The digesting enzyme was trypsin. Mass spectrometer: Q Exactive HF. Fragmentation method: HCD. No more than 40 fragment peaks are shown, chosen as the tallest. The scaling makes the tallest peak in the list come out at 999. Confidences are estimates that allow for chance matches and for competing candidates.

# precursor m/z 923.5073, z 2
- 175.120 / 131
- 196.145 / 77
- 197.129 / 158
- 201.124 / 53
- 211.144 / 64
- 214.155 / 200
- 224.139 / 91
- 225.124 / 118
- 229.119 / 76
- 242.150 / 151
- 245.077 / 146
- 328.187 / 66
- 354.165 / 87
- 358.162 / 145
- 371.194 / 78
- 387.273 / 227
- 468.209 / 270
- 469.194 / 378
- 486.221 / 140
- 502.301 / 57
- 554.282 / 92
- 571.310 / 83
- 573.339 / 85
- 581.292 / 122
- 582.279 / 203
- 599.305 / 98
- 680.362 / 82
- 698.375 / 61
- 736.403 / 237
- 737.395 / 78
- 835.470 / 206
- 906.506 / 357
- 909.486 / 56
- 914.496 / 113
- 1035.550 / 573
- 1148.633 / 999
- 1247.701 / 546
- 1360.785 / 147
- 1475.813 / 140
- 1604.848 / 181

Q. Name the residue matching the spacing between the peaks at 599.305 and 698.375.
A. The residue matching the gap of 99.070 is valine (V), residue mass 99.068.

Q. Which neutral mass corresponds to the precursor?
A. It comes to 1845.000 Da, via (m/z − 1.00728) × 2.

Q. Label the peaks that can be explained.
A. y1 175.120; y3 387.273; y4 502.301; y5 573.339; y6 736.403; y7 835.470; y8 906.506; y9 1035.550; y10 1148.633; y11 1247.701; y12 1360.785; y13 1475.813; y14 1604.848; b2 242.150; b3 371.194; b4 486.221; b5 599.305; b6 698.375; b2-H2O 224.139; b2-NH3 225.124; b3-NH3 354.165; b4-H2O 468.209; b4-NH3 469.194; b5-H2O 581.292; b5-NH3 582.279; b6-H2O 680.362; a2 214.155; a5 571.310; p-H2O++ 914.496; DL-CO internal 201.124; DL internal 229.119; ED internal 245.077; DLV internal 328.187; LED internal 358.162

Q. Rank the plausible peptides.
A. QLEDLVIEAVYADVLR
Match confidence: confident, 99%

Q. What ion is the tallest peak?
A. Peak at m/z 1148.633, assigned y10: the last 10 residues (IEAVYADVLR), charge 1+.

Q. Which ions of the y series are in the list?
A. y1, y3, y4, y5, y6, y7, y8, y9, y10, y11, y12, y13 and y14.

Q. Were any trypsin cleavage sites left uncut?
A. None present.